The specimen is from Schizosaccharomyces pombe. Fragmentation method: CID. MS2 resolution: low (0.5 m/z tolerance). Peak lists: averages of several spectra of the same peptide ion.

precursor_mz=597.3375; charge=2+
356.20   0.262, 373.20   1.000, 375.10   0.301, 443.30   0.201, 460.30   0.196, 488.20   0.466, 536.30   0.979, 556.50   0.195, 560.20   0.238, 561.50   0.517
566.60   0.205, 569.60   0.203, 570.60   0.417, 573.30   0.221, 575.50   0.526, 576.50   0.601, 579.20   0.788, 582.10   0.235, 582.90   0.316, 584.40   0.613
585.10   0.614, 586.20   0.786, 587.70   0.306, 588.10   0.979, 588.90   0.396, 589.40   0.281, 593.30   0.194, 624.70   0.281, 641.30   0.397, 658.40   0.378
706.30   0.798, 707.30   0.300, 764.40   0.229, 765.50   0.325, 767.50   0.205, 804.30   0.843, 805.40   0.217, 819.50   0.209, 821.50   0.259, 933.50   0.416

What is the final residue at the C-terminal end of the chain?
R = arginine.

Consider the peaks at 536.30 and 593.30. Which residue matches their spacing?
Between the peaks lies a gap of 57.00, matching glycine (G), for which the residue mass is 57.02.

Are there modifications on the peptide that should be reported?
No, none.

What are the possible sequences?
IFNLLGYPTR (99%)

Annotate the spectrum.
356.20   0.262 y3-NH3+, 373.20   1.000 y3+, 375.10   0.301 b3+, 443.30   0.201 n/a, 460.30   0.196 a4+, 488.20   0.466 b4+, 536.30   0.979 y4+, 556.50   0.195 n/a, 560.20   0.238 n/a, 561.50   0.517 n/a
566.60   0.205 n/a, 569.60   0.203 n/a, 570.60   0.417 n/a, 573.30   0.221 n/a, 575.50   0.526 n/a, 576.50   0.601 n/a, 579.20   0.788 n/a, 582.10   0.235 n/a, 582.90   0.316 n/a, 584.40   0.613 n/a
585.10   0.614 n/a, 586.20   0.786 n/a, 587.70   0.306 n/a, 588.10   0.979 precursor-H2O++, 588.90   0.396 n/a, 589.40   0.281 n/a, 593.30   0.194 y5+, 624.70   0.281 n/a, 641.30   0.397 n/a, 658.40   0.378 b6+
706.30   0.798 y6+, 707.30   0.300 y6+ iso1, 764.40   0.229 n/a, 765.50   0.325 n/a, 767.50   0.205 n/a, 804.30   0.843 n/a, 805.40   0.217 n/a, 819.50   0.209 y7+, 821.50   0.259 b7+, 933.50   0.416 y8+